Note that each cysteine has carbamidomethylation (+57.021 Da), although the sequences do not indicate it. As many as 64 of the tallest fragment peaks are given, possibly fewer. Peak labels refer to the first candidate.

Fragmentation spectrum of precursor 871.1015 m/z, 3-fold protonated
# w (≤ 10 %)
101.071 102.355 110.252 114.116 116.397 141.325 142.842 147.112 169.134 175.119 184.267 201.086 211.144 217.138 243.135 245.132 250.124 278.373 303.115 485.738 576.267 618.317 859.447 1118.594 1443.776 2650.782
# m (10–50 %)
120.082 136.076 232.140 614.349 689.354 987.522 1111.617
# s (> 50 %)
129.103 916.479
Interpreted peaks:
175.12 → y1
232.14 → y2
618.32 → y6
689.35 → y7
859.45 → y9
916.48 → y10
987.52 → y11
245.13 → b2
217.14 → a2
201.09 → internal EA
243.14 → internal IE
101.07 → Q immonium
120.08 → F immonium
136.08 → Y immonium
Putative IDs: {"LMYEAAPM(ox)AFLIEQAGGLALTGDGR": 0.85}
PTMs: oxidation on M8 | Theoretical neutral mass: 2610.2822 Da | Share of listed intensity explained: 47% | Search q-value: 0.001 | From protein: fructose-bisphosphatase (Tb09.211.0540, Q38EA4) | Position in protein: 280-304 | Precursor neutral mass: 2610.283 Da | Order not shown by the fragments: L1-M2, Y3-Q14, G17-L18, L20-D23

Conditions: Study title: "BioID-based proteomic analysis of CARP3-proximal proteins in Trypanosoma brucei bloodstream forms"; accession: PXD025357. In terms of species, the sample is from Trypanosoma brucei. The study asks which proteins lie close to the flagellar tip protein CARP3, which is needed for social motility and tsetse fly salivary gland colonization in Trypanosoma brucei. Recorded for this sample: material: cells; time: bloodstream form. Digest: trypsin. Source instrument: Q Exactive. Fragment peaks have been charge-reduced to 1+ wherever their charge could be determined.